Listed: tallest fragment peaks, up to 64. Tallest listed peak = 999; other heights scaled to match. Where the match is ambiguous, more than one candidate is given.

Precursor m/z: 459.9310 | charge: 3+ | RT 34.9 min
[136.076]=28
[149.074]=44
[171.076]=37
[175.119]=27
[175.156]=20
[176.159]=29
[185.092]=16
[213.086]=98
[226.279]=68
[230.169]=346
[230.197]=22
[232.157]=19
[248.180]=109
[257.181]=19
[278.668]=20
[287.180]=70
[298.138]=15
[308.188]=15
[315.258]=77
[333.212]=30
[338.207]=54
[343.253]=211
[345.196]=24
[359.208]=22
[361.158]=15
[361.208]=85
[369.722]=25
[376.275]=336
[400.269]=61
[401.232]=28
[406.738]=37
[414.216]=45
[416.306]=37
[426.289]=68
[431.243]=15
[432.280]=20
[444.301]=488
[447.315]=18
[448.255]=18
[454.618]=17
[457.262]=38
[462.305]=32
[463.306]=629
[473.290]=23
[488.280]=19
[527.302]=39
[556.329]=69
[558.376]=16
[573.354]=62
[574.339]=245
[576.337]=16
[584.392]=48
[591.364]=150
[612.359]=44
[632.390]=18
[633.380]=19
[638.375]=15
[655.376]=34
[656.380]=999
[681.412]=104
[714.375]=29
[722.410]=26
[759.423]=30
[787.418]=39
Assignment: [TMT6plex]-LTPDMQSK[TMT6plex] [very strong, 99%]
Modified residues: a TMT 6/10/11-plex tag on the N-terminus and a TMT 6/10/11-plex tag on K8 | Chemical formula: C54[13C]8H106N12[15N]2O18S | Error: -2.0 ppm | Explained intensity: 72% | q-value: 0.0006 | Protein's organism: Homo sapiens | Measured neutral mass: 1376.771 Da
Interpreted peaks: 185.092 [int PD-CO] | 213.086 [int PD] | 230.169 [whole tag] | 232.157 [y2²⁺] | 287.180 [y3-H2O²⁺] | 315.258 [a1] | 343.253 [b1] | 376.275 [y1] | 416.306 [a2] | 426.289 [b2-H2O] | 444.301 [b2] | 463.306 [y2] | 573.354 [y3-H2O] | 574.339 [y3-NH3] | 591.364 [y3] | 638.375 [b4-H2O] | 656.380 [b4] | 722.410 [y4] | 759.423 [a5] | 787.418 [b5]

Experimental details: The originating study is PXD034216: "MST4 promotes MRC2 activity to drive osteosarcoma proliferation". The specimen is from Homo sapiens. Sample conditions: strain: SaOS-2; material: osteosarcoma cells; tmt mix: MST4 overexpression and empty vector control, three replicates each. The digestion used trypsin. Mass spectrometer: Orbitrap Fusion. Fragmentation method: HCD.